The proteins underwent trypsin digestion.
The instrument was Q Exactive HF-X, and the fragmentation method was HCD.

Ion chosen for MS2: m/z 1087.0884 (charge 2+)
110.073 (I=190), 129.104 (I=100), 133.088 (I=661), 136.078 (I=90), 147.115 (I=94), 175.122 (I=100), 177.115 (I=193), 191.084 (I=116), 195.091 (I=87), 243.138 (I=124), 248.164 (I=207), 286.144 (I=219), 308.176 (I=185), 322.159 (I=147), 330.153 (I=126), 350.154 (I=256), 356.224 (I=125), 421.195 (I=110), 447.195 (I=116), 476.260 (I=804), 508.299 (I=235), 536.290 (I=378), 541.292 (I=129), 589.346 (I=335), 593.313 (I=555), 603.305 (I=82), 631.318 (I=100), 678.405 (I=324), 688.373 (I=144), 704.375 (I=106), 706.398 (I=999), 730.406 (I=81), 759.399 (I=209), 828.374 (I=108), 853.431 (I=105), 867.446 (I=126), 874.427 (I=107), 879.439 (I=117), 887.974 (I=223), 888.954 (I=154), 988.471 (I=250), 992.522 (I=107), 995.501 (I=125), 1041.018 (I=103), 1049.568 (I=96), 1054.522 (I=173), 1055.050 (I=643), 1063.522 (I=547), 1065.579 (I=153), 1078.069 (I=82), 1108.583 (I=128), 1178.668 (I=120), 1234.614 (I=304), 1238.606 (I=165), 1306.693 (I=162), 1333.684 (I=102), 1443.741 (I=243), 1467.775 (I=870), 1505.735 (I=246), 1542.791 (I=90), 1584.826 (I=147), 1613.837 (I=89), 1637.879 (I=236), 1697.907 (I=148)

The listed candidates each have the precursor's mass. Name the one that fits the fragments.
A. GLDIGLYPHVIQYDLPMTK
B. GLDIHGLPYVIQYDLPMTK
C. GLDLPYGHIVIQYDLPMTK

B fits best. Matched ions (b and y): 14 for A, 18 for B and 15 for C.

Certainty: 99%
Explained peaks:
110.073 immonium H
129.104 y(1)-H2O
136.078 immonium Y
147.115 y(1)
195.091 int(HG)
248.164 y(2)
286.144 b(3)
308.176 int(IHG)
330.153 int(PMT)
476.260 y(4)
536.290 b(5)
589.346 y(5)
593.313 b(6)
678.405 a(7)
704.375 y(6)
706.398 b(7)
867.446 y(7)
887.974 y(15) 2+
995.501 y(8)
1049.568 y(18)-H2O 2+
1065.579 b(10)
1108.583 y(9)
1178.668 b(11)
1467.775 y(12)
1584.826 b(14)
1637.879 y(14)
1697.907 b(15)